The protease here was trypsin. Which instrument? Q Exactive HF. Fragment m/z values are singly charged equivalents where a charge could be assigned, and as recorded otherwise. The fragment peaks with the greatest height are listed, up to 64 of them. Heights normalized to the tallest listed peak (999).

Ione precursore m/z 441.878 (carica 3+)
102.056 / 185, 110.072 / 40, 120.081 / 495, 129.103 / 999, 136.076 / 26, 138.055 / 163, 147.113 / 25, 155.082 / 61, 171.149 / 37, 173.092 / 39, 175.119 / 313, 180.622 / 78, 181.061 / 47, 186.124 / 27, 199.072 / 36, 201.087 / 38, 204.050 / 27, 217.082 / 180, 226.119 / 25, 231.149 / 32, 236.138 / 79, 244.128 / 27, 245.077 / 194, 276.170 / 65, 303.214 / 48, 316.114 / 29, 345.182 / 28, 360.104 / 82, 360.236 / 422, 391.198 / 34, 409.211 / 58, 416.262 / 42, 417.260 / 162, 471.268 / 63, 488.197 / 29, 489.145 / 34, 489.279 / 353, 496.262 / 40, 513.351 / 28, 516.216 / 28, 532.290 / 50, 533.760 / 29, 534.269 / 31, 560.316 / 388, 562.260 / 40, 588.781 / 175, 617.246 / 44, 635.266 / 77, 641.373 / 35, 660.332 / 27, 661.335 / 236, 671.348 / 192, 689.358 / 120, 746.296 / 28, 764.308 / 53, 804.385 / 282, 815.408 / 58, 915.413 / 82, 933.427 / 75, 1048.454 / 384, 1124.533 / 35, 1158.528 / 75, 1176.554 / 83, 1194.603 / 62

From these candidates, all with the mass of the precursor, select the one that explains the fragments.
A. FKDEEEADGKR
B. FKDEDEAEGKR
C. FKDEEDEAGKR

FKDEDEAEGKR, labeled B.

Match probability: 99%
Peak assignments: y1 at 175.119 | y2 at 303.214 | y3 at 360.236 | y3 2+ at 180.622 | y4 at 489.279 | y5 at 560.316 | y6 at 689.358 | y6 2+ at 345.182 | y7 at 804.385 | y8 at 933.427 | y9 at 1048.454 | y10 at 1176.554 | y10 2+ at 588.781 | b2 at 276.170 | b3 at 391.198 | b5 at 635.266 | b6 at 764.308 | y4-H2O at 471.268 | y4-H2O 2+ at 236.138 | y6-H2O at 671.348 | y8-H2O at 915.413 | y9-NH3 2+ at 516.216 | b6-H2O at 746.296 | int. EA-CO at 173.092 | int. GK at 186.124 | int. EA at 201.087 | int. DE-CO at 217.082 | int. KD at 244.128 | int. DE at 245.077 | int. DEA at 316.114 | int. DED at 360.104 | int. KDED at 488.197 | int. DEDE at 489.145 | immonium E at 102.056 | immonium F at 120.081